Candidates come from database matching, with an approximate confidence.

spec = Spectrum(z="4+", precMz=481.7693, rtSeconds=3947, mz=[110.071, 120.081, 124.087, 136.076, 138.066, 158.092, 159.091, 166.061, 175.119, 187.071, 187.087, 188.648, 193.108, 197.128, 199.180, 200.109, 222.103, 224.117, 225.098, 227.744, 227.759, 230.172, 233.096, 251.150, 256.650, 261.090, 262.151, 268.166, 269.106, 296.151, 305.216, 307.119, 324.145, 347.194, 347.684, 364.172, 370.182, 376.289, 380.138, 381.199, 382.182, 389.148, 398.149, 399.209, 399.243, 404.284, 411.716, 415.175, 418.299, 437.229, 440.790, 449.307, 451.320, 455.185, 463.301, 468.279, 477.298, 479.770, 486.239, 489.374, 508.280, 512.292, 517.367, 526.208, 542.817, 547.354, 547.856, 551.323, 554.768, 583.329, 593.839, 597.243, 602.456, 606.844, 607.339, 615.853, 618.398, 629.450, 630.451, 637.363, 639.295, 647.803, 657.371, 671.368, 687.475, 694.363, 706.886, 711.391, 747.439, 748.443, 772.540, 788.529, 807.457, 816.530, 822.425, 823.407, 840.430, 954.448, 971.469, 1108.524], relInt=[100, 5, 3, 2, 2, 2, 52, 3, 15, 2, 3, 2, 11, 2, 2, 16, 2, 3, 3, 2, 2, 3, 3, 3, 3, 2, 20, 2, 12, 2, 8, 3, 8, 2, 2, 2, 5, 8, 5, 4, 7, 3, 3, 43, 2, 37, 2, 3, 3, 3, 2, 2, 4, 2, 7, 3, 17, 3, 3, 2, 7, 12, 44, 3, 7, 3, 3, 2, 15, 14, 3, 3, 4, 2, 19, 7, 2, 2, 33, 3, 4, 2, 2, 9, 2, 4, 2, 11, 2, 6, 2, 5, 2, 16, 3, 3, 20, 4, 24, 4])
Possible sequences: {"[TMTpro]-VLLWHMEQAIHSR": "99%"}
Mods: a TMTpro tag on the N-terminus | Molecular formula: C81[13C]7H139N23[15N]2O21S | Precursor error: +0.4 ppm | Explained intensity: 83% | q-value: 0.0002 | Protein match: DDB1- and CUL4-associated factor 5 (DCAF5, Q96JK2) | Organism: Homo sapiens | Residues the ladder does not order: none
Fragment ions: 175.12 = y1+ | 262.15 = y2+ | 399.21 = y3+ | 200.11 = y3++ | 512.29 = y4+ | 256.65 = y4++ | 583.33 = y5+ | 711.39 = y6+ | 840.43 = y7+ | 971.47 = y8+ | 486.24 = y8++ | 1108.52 = y9+ | 554.77 = y9++ | 370.18 = y9+++ | 647.80 = y10++ | 404.28 = b1+ | 517.37 = b2+ | 630.45 = b3+ | 816.53 = b4+ | 477.30 = b5++ | 542.82 = b6++ | 607.34 = b7++ | 671.37 = b8++ | 706.89 = b9++ | 158.09 = y1-NH3+ | 381.20 = y3-H2O+ | 382.18 = y3-NH3+ | 694.36 = y6-NH3+ | 347.19 = y6-H2O++ | 347.68 = y6-NH3++ | 822.43 = y7-H2O+ | 823.41 = y7-NH3+ | 411.72 = y7-H2O++ | 954.45 = y8-NH3+ | 639.30 = y10-NH3++ | 376.29 = a1+ | 489.37 = a2+ | 602.46 = a3+ | 788.53 = a4+ | 225.10 = internal HS | 233.10 = internal ME-CO | 251.15 = internal IH | 261.09 = internal ME | 269.11 = internal HM | 296.15 = internal WH-CO | 324.15 = internal WH | 380.14 = internal HME-H2O | 389.15 = internal MEQ | 398.15 = internal HME | 437.23 = internal LWH | 455.19 = internal WHM | 526.21 = internal HMEQ | 110.07 = H immonium | 159.09 = W immonium | 305.22 = intact tag

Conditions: The sample was obtained from Homo sapiens. Recorded for this sample: material: cells. Enzyme: trypsin. MS/MS fragmentation: HCD.